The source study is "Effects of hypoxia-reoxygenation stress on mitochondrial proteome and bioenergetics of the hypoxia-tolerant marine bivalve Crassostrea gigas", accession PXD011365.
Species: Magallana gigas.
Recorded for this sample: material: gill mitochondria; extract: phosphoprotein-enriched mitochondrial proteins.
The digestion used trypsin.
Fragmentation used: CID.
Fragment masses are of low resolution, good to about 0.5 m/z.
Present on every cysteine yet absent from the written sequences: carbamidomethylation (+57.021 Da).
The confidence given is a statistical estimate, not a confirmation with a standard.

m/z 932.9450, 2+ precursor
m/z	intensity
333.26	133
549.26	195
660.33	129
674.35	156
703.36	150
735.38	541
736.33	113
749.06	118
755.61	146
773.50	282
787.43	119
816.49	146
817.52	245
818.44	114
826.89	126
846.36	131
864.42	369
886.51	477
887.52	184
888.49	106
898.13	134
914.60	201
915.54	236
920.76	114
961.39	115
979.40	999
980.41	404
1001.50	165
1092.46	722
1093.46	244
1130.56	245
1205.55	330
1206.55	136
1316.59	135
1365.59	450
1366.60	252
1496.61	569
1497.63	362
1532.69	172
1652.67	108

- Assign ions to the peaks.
  y8 979.40; y9 1092.46; y12 1496.61; y6 735.38; b8 886.51; y11 1365.59; y8 13C 980.41; y7 864.42; y12 13C 1497.63; y10 1205.55; b7 773.50; y11 13C 1366.60; b10 1130.56; y9 13C 1093.46; y4 549.26; b8 13C 887.52; b14 1532.69; b9 1001.50; y11-H2O(2+) 674.35; y10 13C 1206.55; b12 1316.59; y2 333.26; y7-H2O 846.36; b6 660.33; y14(2+) 826.89; y12(2+) 749.06; y8-H2O 961.39; y6 13C 736.33; y14 1652.67

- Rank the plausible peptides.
  VLGVMCLIDEGETDWK
Certainty: 99%

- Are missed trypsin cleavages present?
  None.

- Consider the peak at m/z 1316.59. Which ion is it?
  Assignment for m/z 1316.59: b12, i.e. the first 12 residues (VLGVMCLIDEGE), charge 1+.

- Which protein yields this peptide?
  Inorganic pyrophosphatase (A0A8W8LLH0), residues 590 to 605 (shared; other genes: 2).

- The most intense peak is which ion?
  m/z 979.40 is assigned as y8, that is, the last 8 residues (DEGETDWK), charge 1+.